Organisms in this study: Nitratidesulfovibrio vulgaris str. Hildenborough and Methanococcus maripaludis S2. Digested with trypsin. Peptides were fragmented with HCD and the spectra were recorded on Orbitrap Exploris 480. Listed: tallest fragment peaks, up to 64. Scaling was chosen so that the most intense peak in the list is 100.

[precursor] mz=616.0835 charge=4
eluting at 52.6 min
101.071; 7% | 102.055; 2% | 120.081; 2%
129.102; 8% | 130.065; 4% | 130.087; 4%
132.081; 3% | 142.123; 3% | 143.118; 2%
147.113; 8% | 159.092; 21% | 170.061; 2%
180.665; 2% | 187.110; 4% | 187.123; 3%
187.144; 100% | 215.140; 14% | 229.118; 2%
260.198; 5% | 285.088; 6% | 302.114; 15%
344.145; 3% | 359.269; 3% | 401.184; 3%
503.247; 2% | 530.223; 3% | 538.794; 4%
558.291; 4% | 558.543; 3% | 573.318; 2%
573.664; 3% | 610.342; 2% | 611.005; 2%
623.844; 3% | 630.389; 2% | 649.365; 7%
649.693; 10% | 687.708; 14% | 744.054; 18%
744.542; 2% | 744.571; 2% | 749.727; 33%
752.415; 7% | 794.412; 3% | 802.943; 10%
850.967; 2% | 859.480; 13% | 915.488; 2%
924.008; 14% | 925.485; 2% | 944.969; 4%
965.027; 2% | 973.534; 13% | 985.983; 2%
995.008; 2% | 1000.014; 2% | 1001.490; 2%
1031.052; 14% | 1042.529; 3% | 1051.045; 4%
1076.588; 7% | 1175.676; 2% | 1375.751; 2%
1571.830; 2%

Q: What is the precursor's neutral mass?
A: A neutral mass of 2460.305 Da follows from (m/z − 1.00728) × 4.

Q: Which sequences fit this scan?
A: TIWDVELTKEAVSEMVRDVLK
Confidence in the match: 99%

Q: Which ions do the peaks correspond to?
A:
102.055,imm E
129.102,y1-H2O
130.087,y1-NH3
147.113,y1
159.092,imm W
187.110,VS internal
187.144,a2
215.140,b2
229.118,VE internal
260.198,y2
302.114,WD internal
344.145,DVE internal
359.269,y3
401.184,WDV internal
530.223,WDVE internal
538.794,y9++
573.318,y15+++
623.844,y11++
630.389,y5
649.365,y17+++
687.708,y18+++
749.727,y19+++
752.415,y13++
794.412,y14-NH3++
802.943,y14++
850.967,y15-NH3++
859.480,y15++
915.488,y16-NH3++
924.008,y16++
965.027,y17-NH3++
973.534,y17++
985.983,b17-NH3++
1031.052,y18++
1076.588,y9
1375.751,y12

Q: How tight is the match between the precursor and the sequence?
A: From the calculated m/z, 616.0806, an error of +4.7 ppm follows.

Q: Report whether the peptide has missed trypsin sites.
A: 2, on the C-terminal side of K9 and R17.

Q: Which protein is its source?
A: Conserved hypothetical archaeal protein (MMP1223, Q6LXX3, Methanococcus maripaludis), residues 97 to 117.

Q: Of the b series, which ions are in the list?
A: b2.